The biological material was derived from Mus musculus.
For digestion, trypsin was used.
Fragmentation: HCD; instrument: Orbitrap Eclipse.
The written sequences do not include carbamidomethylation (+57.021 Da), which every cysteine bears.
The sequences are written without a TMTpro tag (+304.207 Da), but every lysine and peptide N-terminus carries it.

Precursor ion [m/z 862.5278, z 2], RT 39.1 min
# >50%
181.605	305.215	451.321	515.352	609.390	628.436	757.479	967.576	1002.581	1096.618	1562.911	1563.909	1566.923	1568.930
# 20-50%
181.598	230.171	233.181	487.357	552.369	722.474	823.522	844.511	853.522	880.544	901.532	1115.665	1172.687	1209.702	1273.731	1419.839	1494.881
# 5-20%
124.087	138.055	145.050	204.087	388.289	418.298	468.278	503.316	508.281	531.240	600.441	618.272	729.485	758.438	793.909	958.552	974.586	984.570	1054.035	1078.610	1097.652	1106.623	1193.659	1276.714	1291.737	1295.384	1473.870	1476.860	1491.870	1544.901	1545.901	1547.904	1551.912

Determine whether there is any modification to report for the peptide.
The answer is no.

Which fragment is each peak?
y1+ +K	451.321
y2+ +T	552.369
y3+ +G	609.390
y4+ +L	722.474
y5+ +T	823.522
y6+ +G	880.544
y7+ +S	967.576
y8+ +E	1096.618
y9+ +L	1209.702
b2+ +PL	515.352
b3+ +L	628.436
b4+ +E	757.479
b5+ +S	844.511
b6+ +G	901.532
b7+ +T	1002.581
b8+ +L	1115.665
b9+ +G	1172.687
b10+ +T	1273.731
y8-H2O+	1078.610
b7-H2O+	984.570
b8-H2O+	1097.652
a2+	487.357
a3+	600.441
a4+	729.485
a7+	974.586
precursor-H2O++	853.522
cleaved tag	305.215

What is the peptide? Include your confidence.
PLLESGTLGTK
Confidence in the match: confident
Alternatives: none